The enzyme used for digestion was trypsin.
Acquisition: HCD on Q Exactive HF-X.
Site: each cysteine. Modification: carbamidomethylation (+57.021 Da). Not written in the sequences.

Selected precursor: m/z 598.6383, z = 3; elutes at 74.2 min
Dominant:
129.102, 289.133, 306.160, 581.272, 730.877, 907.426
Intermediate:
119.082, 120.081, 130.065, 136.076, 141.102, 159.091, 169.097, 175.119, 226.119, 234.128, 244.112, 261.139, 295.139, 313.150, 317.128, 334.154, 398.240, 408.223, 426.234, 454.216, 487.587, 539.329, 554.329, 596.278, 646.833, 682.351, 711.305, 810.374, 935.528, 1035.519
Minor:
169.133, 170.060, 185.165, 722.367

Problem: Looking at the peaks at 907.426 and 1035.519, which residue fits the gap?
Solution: The spacing comes out at 128.093. That corresponds to lysine (K), residue mass 128.095.

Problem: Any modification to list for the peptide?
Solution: None to report.

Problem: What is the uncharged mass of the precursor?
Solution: The calculation (m/z − 1.00728) × 3 returns 1792.893 Da.

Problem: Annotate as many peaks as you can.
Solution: 175.119 y1, 596.278 y5, 711.305 y6, 810.374 y7, 907.426 y8, 454.216 y8++, 1035.519 y9, 646.833 y12++, 682.351 y13++, 730.877 y14++, 487.587 y14+++, 334.154 b2, 722.367 y14-NH3++, 306.160 a2, 141.102 internal-PA-CO, 169.097 internal-PA, 226.119 internal-PAG, 313.150 internal-PAGS, 426.234 internal-PAGSL, 554.329 internal-PAGSLK, 120.081 immonium F, 136.076 immonium Y, 159.091 immonium W

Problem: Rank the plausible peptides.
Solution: WFPAGSLKPVDYNSGR
Est. probability: 0.99
Other candidates: none in contention